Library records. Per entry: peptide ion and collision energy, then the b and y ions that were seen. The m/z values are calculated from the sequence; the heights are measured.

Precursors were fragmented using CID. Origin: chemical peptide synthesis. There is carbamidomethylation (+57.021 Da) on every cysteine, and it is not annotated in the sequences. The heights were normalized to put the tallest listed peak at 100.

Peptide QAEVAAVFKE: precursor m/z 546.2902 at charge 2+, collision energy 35
200.103 [6] b2
276.155 [41] y2
329.146 [16] b3
382.221 [6] y7++
423.224 [100] y3
428.214 [69] b4
472.764 [34] b9++
482.261 [88] y9++
499.251 [16] b5
522.292 [78] y4
570.288 [16] b6
593.329 [47] y5
664.366 [69] y6
669.357 [31] b7
763.435 [22] y7
816.425 [22] b8
892.477 [31] y8
944.520 [9] b9

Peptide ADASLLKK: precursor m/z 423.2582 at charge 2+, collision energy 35
147.113 [6] y1
187.071 [15] b2
258.108 [5] b3
275.208 [5] y2
294.708 [2] y5++
330.226 [100] y6++
345.140 [2] b4
388.292 [41] y3
458.225 [4] b5
501.376 [14] y4
571.309 [6] b6
588.408 [25] y5
659.445 [38] y6
699.404 [2] b7
774.472 [5] y7

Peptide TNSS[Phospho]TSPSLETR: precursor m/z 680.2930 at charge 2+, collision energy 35
216.098 [17] b2
276.167 [42] y2
303.130 [16] b3
351.693 [2] y6++
395.209 [2] y7++
405.209 [43] y3
518.293 [22] y4
571.176 [1] b5
572.748 [40] y10++
605.325 [11] y5
629.769 [13] y11++
658.208 [29] b6
702.378 [100] y6
842.293 [1] b8
890.458 [2] y8
955.377 [5] b9
1057.456 [23] y9
1084.419 [5] b10
1144.488 [48] y10
1185.467 [6] b11

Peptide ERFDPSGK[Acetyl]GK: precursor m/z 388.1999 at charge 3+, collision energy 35
147.113 [9] y1
187.624 [2] y3++
204.134 [8] y2
216.134 [5] y4++
217.113 [3] b3++
259.650 [6] y5++
274.627 [15] b4++
286.151 [3] b2
308.177 [57] y6++
323.153 [14] b5++
365.690 [6] y7++
366.669 [87] b6++
374.240 [15] y3
395.180 [3] b7++
431.261 [100] y4
433.219 [5] b3
439.224 [9] y8++
480.233 [17] b8++
508.743 [11] b9++
517.275 [27] y9++
518.293 [31] y5
548.246 [69] b4
615.346 [14] y6
645.299 [5] b5
732.331 [2] b6

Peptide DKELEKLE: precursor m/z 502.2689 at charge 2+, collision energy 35
148.060 [10] y1
243.632 [4] b4++
244.129 [22] b2
261.145 [19] y2
316.187 [6] y5++
372.200 [10] b6++
373.172 [30] b3
380.708 [3] y6++
389.239 [26] y3
428.742 [32] b7++
444.755 [100] y7++
486.256 [33] b4
518.282 [27] y4
615.298 [27] b5
631.366 [75] y5
743.393 [34] b6
760.409 [81] y6
856.477 [25] b7